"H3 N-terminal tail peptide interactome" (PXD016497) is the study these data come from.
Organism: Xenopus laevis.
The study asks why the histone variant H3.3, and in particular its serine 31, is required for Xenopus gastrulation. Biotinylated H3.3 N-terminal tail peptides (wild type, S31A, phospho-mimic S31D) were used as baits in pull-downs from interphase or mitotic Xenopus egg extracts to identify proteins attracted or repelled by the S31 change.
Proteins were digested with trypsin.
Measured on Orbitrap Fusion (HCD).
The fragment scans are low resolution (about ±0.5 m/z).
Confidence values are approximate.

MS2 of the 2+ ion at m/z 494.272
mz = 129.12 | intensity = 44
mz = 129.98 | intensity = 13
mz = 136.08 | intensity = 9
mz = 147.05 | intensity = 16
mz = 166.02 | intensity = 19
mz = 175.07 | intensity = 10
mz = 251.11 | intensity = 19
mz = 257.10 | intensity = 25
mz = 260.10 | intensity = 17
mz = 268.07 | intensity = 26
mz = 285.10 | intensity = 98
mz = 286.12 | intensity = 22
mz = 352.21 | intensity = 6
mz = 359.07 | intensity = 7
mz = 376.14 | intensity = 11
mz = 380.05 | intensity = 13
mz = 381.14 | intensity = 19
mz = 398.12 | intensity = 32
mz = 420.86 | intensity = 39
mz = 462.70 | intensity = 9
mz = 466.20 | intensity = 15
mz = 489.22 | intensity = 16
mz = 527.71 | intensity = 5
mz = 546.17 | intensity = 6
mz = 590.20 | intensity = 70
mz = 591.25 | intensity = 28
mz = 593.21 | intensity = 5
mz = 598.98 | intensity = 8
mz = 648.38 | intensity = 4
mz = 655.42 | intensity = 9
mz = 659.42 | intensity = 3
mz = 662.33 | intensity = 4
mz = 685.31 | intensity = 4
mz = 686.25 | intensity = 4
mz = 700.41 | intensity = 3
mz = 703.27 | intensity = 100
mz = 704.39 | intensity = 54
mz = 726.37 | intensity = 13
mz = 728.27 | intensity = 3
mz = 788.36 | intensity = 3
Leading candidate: FHITIGGSR
Est. probability: 99%
Mods: none
Theoretical neutral mass: 986.5298 Da
Intensity explained: 70%
Cleavages seen: 7 of 8
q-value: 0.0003
Protein match: Ribosomal protein L15 (rpl15.S, A0A1L8FRG2)
Observed mass: 986.529 Da
Residues the ladder does not order: none
Peak assignments:
175.07: y1
257.10: a2
268.07: b2-NH3
285.10: b2
352.21: y7++
359.07: y4-NH3
376.14: y4
380.05: b3-H2O
381.14: b3-NH3
398.12: b3
420.86: y8++
489.22: y5
590.20: y6
591.25: y6 isotope
685.31: y7-H2O
703.27: y7
704.39: y7 isotope
726.37: b7